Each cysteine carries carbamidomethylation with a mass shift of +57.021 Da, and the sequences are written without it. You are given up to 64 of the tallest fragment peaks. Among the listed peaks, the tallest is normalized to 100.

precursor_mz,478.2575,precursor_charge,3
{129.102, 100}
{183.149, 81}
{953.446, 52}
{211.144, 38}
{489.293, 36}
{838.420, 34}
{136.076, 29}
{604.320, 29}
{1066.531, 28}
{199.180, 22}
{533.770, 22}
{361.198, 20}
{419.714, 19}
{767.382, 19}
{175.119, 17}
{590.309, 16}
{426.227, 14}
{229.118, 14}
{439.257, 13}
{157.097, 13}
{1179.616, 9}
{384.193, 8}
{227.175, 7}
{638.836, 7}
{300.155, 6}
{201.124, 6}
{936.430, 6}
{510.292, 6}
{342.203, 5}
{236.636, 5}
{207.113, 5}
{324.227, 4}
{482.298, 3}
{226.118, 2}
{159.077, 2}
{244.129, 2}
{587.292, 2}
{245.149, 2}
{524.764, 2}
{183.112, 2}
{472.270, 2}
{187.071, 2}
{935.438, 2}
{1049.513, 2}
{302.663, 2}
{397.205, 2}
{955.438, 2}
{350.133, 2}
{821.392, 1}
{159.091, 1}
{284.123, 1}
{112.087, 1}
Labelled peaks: R-NH3 immonium at 112.087, a2 at 129.102, Y immonium at 136.076, b2 at 157.097, int(DA-CO) at 159.077, W immonium at 159.091, y1 at 175.119, int(PL-CO) at 183.149, int(DA) at 187.071, int(LL-CO) at 199.180, int(LD-CO) at 201.124, int(PL) at 211.144, int(LL) at 227.175, int(LD) at 229.118, y3-NH3²⁺ at 236.636, int(DK) at 244.129, y3²⁺ at 245.149, int(LDA) at 300.155, y4²⁺ at 302.663, int(PLL) at 324.227, int(LLD) at 342.203, int(DAY) at 350.133, y2 at 361.198, y5²⁺ at 384.193, y6²⁺ at 419.714, y10³⁺ at 426.227, int(PLLD) at 439.257, y3-NH3 at 472.270, y3 at 489.293, int(PLLDA) at 510.292, y8-H2O²⁺ at 524.764, y8²⁺ at 533.770, y4-NH3 at 587.292, y9²⁺ at 590.309, y4 at 604.320, y10²⁺ at 638.836, y5 at 767.382, y6-NH3 at 821.392, y6 at 838.420, y7-H2O at 935.438, y7-NH3 at 936.430, y7 at 953.446, y8-NH3 at 1049.513, y8 at 1066.531, y9 at 1179.616
Rank 1: GVPLLDAYDKWR
Probability: 0.99
Not ruled out: none
PTMs: none
Chemical formula: C67H101N17O18
Calculated mass: 1431.7510 Da
Precursor error: -0.3 ppm
Explained intensity: 98%
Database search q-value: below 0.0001
From protein: dihydropyrimidinase (DPMN_006551, A0A9D4MVN4)
Position in protein: 103-114
Measured neutral mass: 1431.751 Da

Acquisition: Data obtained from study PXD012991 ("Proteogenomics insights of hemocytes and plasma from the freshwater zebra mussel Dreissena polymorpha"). Taxon: Dreissena polymorpha. The proteins had been digested by trypsin. What were the spectra measured on? Q Exactive.